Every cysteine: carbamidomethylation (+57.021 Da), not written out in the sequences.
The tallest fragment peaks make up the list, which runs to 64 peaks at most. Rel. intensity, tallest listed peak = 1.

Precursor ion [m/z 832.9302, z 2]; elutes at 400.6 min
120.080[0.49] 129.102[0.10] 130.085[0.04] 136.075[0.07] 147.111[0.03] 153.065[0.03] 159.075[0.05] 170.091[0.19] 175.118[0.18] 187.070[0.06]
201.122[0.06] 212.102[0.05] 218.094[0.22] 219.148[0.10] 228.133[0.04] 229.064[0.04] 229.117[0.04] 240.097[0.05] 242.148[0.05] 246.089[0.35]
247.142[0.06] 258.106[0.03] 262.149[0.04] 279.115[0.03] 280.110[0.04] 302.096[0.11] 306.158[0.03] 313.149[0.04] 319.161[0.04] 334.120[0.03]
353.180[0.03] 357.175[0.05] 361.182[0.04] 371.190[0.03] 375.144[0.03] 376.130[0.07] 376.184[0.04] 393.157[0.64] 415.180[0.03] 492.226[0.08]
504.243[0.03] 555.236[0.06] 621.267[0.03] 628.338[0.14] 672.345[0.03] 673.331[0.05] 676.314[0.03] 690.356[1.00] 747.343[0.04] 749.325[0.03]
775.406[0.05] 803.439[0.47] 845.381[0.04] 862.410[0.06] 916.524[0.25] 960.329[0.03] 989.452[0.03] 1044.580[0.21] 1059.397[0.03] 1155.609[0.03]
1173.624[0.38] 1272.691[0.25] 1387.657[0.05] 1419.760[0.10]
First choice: NMFVEQLLPSSIMR
ID confidence: very high, 99%
PTMs: none
Theoretical neutral mass: 1663.8426 Da
Share of listed intensity explained: 81%
Backbone bonds with an ion: 9 of 13
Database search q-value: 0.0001
Source protein: AB hydrolase-1 domain-containing protein (TRIADDRAFT_64295, B3S950)
Protein positions: 177-190
Neutral mass: 1663.846 Da
What each peak is:
F immonium	120.080
y1	175.118
int SI	201.122
a2	218.094
int FV-CO	219.148
b2-NH3	229.064
int VE	229.117
int EQ-H2O	240.097
int QL	242.148
b2	246.089
int FV	247.142
int EQ	258.106
int MF	279.115
y2	306.158
int EQL-H2O	353.180
int VEQ	357.175
int EQL	371.190
b3-H2O	375.144
b3-NH3	376.130
int FVE	376.184
b3	393.157
b4	492.226
int FVEQ	504.243
b5	621.267
y11-NH3++	628.338
y6-H2O	672.345
y6-NH3	673.331
y6	690.356
b6	749.325
y7	803.439
b7-NH3	845.381
b7	862.410
y8	916.524
y9	1044.580
y10-H2O	1155.609
y10	1173.624
y11	1272.691
y12	1419.760

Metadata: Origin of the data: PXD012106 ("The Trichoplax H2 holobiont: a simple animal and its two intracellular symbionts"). Sampled organism(s): Trichoplax sp. H2. Enzyme used for proteolysis: trypsin. The fragmentation method was HCD, and the measurements were made on Q Exactive.